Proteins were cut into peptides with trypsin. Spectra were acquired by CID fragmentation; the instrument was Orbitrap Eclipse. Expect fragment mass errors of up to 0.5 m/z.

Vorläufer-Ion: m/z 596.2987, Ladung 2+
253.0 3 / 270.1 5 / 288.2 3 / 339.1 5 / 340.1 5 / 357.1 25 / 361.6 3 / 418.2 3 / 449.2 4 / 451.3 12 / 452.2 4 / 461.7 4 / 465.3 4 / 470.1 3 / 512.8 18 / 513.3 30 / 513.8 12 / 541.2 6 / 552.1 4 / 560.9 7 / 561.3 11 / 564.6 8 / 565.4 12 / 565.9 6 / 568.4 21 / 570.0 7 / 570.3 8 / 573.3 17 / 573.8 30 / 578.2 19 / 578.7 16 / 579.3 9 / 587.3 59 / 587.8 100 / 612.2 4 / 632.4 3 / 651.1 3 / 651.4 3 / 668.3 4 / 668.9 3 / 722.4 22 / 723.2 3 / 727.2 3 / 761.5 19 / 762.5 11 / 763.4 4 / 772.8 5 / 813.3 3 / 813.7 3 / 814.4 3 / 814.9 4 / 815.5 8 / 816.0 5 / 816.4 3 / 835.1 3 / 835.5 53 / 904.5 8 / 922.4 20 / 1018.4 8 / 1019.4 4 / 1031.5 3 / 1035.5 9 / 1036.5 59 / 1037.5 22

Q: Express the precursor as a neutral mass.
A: Evaluating 2 × (m/z − 1.00728) gives 1190.583 Da.

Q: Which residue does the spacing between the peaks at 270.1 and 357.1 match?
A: Spacing 87.0 -> serine (S), residue mass 87.0.

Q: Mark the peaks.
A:
ion	m/z
y2 +NH	270.1
y3 +S	357.1
y5 +AI	541.2
b1 +[TMTpro]-C[Carbamidomethyl]	465.3
b2 +W	651.4
b3 +A	722.4
b4 +I	835.5
b5 +S	922.4
b6 +N	1036.5
y2-NH3	253.0
y3-H2O	339.1
b5-H2O	904.5
b6-H2O	1018.4
prec-H2O++	587.3
b3 isotope	723.2
b6 isotope	1037.5

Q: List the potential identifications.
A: [TMTpro]-C[Carbamidomethyl]WAISNH
Confidence: 99%
Other candidates: -